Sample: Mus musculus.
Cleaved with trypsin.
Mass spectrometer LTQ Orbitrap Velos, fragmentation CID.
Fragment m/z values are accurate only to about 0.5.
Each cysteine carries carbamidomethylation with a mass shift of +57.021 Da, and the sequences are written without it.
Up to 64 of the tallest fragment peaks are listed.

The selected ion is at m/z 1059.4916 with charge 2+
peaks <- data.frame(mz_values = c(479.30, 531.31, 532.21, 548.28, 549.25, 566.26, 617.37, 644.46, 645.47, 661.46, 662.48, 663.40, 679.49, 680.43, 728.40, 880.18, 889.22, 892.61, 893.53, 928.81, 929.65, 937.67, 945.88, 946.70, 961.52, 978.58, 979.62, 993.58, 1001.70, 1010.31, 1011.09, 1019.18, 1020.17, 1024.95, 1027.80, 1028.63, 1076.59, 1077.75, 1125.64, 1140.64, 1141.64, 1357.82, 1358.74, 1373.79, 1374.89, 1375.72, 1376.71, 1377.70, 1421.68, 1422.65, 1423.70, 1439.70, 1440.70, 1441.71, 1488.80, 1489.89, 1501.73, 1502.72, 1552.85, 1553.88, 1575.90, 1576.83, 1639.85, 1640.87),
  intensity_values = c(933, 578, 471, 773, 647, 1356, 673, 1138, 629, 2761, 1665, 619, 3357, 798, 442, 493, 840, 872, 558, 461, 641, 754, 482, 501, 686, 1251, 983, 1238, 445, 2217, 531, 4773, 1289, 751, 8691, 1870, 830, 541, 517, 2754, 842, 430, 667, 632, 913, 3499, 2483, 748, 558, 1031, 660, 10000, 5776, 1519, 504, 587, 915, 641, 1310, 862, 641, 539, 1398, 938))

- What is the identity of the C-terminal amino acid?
  Residue: lysine (K).

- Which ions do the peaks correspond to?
    617.37 y5
  892.61 y7 +FQ
  993.58 y8 +T
  1140.64 y9 +F
  1439.70 y12 +PSD
  1552.85 y13 +L
  1639.85 y14 +S
  889.22 y15++ +H
  479.30 b4
  566.26 b5 +S
  679.49 b6 +L
  978.58 b9 +PSD
  1125.64 b10 +F
  1373.79 b12 +TF
  1501.73 b13 +Q
  728.40 y6-NH3
  1421.68 y12-H2O
  1422.65 y12-NH3
  548.28 b5-H2O
  661.46 b6-H2O
  961.52 b9-NH3
  680.43 b6 13C
  893.53 y7 13C
  979.62 b9 13C
  1141.64 y9 13C
  1423.70 y12-NH3 13C
  1440.70 y12 13C
  1502.72 b13 13C
  1553.88 y13 13C
  1640.87 y14 13C

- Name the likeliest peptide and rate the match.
  NLNHSLPSDFTFQNM[+15.9949]NSK[+8.0142]
Certainty: 0.99

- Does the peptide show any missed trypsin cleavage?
  No, none.